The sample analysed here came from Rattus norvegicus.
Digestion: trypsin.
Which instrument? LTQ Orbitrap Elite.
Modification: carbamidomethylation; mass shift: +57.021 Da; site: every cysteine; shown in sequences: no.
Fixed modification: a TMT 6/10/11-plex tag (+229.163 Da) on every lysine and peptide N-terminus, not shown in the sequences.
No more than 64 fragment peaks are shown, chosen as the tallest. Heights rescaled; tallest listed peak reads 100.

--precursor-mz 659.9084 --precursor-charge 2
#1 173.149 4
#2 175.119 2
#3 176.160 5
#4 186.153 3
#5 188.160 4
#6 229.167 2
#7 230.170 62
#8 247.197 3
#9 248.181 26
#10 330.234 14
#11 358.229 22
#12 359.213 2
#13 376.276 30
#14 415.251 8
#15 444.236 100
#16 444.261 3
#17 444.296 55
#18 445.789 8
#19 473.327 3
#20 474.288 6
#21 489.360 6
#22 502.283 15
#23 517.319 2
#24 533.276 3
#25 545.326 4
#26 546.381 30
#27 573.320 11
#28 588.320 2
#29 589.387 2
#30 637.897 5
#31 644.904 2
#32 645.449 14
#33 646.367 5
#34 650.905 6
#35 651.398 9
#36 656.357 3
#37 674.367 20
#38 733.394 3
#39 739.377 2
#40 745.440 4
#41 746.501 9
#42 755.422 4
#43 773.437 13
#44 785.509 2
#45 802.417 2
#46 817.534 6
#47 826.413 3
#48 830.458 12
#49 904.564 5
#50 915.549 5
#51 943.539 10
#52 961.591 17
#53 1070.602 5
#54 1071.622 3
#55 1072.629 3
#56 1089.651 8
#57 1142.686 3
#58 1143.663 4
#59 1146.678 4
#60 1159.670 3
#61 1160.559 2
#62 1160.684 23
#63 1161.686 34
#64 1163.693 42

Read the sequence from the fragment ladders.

The precursor at m/z 659.9084 with charge 2+ has a neutral mass of 1317.802 Da.

y ions read from the C-terminal end; the starting point is water plus a proton (19.018):
y1 376.276: +357.258 = K(+229.16)
y2 489.360: +113.084 = L/I
y3 546.381: +57.021 = G
y4 645.449: +99.068 = V
y5 746.501: +101.052 = T
y6 817.534: +71.033 = A
y7 904.564: +87.030 = S
y8 961.591: +57.027 = G
Delta mass, final y ion to intact peptide (MH+): 357.22 = Q with the terminal +229.16

b ions, from the N-terminus, starting at a proton (1.007):
b1 358.229: +357.222 = Q with the terminal +229.16
b2 415.251: +57.022 = G
b3 502.283: +87.032 = S
b4 573.320: +71.037 = A
b5 674.367: +101.047 = T
b6 773.437: +99.070 = V
b7 830.458: +57.021 = G
b8 943.539: +113.081 = L/I
Taking water and the last b ion from MH+ leaves 357.26 = K(+229.16)

So the match is QGSATVGLK, and its mass works out to 1317.802 Da. Telling L from I takes more than these masses.

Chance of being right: 99%
Assigned peaks:
mz,ion
230.17,tag ion
330.23,a1+
358.23,b1+
376.28,y1+
415.25,b2+
474.29,a3+
489.36,y2+
502.28,b3+
545.33,a4+
546.38,y3+
573.32,b4+
645.45,y4+
650.91,parent-H2O++
651.40,parent-NH3++
656.36,b5-H2O+
674.37,b5+
745.44,a6+
746.50,y5+
755.42,b6-H2O+
773.44,b6+
817.53,y6+
830.46,b7+
904.56,y7+
915.55,a8+
943.54,b8+
961.59,y8+